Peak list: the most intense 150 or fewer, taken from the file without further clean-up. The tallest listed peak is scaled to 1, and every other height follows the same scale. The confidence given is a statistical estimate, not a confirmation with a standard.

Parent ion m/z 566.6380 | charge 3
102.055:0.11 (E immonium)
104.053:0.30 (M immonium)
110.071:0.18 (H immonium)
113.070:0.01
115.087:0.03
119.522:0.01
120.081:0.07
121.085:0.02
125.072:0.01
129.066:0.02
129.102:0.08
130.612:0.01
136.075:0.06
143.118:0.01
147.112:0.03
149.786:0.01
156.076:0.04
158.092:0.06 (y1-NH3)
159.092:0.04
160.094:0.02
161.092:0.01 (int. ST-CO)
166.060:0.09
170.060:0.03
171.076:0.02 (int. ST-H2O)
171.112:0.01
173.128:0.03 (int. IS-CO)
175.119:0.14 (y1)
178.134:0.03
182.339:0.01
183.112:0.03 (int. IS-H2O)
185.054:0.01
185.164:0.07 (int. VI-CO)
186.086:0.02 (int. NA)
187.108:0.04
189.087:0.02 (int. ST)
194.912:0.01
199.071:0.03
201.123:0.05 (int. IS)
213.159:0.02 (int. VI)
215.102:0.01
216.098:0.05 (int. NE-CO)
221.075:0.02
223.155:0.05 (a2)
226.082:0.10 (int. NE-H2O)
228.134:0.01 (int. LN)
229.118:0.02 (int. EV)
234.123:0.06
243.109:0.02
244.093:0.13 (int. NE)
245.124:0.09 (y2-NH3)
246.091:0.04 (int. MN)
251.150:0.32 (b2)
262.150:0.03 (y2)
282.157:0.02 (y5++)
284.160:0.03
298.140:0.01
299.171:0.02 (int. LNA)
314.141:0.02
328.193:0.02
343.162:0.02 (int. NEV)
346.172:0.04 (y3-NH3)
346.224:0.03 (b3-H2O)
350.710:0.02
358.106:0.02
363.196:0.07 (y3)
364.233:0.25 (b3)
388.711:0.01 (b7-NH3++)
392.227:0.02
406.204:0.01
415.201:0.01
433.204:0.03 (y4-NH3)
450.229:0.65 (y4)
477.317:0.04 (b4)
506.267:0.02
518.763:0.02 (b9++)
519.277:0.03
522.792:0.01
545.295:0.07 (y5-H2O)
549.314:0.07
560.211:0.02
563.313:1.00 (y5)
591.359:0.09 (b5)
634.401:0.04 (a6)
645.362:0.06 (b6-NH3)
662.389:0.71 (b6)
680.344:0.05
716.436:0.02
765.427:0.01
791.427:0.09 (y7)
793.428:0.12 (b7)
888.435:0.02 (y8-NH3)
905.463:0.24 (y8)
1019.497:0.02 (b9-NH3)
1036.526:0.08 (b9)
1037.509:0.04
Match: IHILNAMNEVISTSR
P(correct): 99%
Chemical formula: C72H124N22O23S
Theoretical neutral mass: 1696.8930 Da
Error: -0.5 ppm
Intensity explained: 81%
Backbone bonds with an ion: 13 of 14
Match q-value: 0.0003
Neutral mass: 1696.892 Da
Order not fixed by the main ion series: I1-H2

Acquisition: The peptides result from digestion with trypsin. Acquisition instrument: Q Exactive. Note that fragments of known charge are reported as if singly charged.